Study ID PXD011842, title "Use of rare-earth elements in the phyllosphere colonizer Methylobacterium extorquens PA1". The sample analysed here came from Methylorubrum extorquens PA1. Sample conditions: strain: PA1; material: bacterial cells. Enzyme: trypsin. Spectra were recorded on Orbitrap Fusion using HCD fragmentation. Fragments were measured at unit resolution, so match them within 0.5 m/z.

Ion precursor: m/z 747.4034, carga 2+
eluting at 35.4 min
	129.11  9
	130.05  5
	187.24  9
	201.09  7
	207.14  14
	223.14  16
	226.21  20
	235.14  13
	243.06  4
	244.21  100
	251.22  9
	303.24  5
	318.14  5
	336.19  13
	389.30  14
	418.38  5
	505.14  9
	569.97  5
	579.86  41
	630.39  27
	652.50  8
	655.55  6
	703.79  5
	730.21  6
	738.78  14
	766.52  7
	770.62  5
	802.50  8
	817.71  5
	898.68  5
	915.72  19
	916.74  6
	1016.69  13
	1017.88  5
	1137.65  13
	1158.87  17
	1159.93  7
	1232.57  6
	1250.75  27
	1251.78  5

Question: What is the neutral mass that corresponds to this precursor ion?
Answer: Result 1492.792 Da; calc: (m/z − 1.00728) × 2.

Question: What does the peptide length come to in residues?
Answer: A total of 13 residues.

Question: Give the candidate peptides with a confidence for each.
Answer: AYTPYKQGEVIPK [0.99]

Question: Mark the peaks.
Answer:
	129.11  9 y(1)-H2O
	130.05  5 unassigned
	187.24  9 unassigned
	201.09  7 unassigned
	207.14  14 a(2)
	223.14  16 unassigned
	226.21  20 y(2)-H2O
	235.14  13 b(2)
	243.06  4 unassigned
	244.21  100 y(2)
	251.22  9 unassigned
	303.24  5 unassigned
	318.14  5 b(3)-H2O
	336.19  13 b(3)
	389.30  14 unassigned
	418.38  5 unassigned
	505.14  9 unassigned
	569.97  5 unassigned
	579.86  41 y(10)^2
	630.39  27 y(11)^2
	652.50  8 unassigned
	655.55  6 unassigned
	703.79  5 unassigned
	730.21  6 unassigned
	738.78  14 prec-H2O^2
	766.52  7 unassigned
	770.62  5 y(7)
	802.50  8 unassigned
	817.71  5 unassigned
	898.68  5 y(8)
	915.72  19 unassigned
	916.74  6 unassigned
	1016.69  13 unassigned
	1017.88  5 unassigned
	1137.65  13 b(10)
	1158.87  17 y(10)
	1159.93  7 y(10) isotope
	1232.57  6 b(11)-H2O
	1250.75  27 b(11)
	1251.78  5 b(11) isotope